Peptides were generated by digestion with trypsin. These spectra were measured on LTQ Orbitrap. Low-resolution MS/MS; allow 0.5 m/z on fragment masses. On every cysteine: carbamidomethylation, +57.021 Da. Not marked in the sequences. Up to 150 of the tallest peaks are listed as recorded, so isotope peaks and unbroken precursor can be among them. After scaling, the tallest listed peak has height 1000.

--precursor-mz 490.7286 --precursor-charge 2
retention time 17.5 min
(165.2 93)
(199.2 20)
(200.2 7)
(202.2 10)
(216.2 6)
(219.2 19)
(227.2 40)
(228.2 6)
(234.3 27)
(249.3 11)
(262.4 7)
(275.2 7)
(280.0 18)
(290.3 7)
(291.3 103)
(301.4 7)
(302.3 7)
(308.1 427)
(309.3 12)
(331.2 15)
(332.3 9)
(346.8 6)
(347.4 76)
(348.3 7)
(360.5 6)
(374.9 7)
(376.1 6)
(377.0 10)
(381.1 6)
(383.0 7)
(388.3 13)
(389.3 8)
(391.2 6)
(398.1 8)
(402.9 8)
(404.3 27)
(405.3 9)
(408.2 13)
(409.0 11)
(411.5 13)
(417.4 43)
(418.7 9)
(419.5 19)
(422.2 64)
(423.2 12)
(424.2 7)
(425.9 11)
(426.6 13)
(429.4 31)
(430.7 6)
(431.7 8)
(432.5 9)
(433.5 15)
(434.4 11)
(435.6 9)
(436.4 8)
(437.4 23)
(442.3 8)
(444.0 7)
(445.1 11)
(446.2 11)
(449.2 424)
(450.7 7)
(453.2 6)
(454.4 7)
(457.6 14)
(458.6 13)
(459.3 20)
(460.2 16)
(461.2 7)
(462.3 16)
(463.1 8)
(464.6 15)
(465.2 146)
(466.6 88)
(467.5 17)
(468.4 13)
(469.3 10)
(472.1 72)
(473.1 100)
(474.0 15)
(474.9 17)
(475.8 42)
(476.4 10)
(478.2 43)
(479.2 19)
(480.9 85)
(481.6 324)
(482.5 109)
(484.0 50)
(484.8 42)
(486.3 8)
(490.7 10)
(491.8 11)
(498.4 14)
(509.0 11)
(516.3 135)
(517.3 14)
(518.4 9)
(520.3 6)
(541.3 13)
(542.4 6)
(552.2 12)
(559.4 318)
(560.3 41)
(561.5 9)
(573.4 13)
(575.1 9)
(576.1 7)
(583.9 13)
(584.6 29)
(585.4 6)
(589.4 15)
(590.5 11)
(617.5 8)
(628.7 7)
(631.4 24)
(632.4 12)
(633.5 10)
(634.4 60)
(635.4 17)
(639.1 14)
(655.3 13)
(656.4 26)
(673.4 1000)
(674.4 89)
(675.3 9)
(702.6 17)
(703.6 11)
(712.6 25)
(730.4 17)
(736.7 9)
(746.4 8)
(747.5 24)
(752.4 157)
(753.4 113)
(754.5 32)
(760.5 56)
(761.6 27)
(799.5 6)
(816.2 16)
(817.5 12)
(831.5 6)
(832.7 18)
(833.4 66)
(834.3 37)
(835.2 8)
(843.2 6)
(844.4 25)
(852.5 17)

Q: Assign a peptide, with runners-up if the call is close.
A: FCNPDLSK
Estimated probability: 0.99
Alternatives: n/a

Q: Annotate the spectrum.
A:
y2 +SK: 234.3
y3 +L: 347.4
y5 +PD: 559.4
y6 +N: 673.4
y7 +C: 833.4
y7++: 417.4
b2 +FC: 308.1
b3 +N: 422.2
b6 +PDL: 747.5
y6-NH3: 656.4
b3-H2O: 404.3
parent-H2O++: 481.6
b3-H2O M+1: 405.3
b3 M+1: 423.2
y5 M+1: 560.3
y6 M+1: 674.4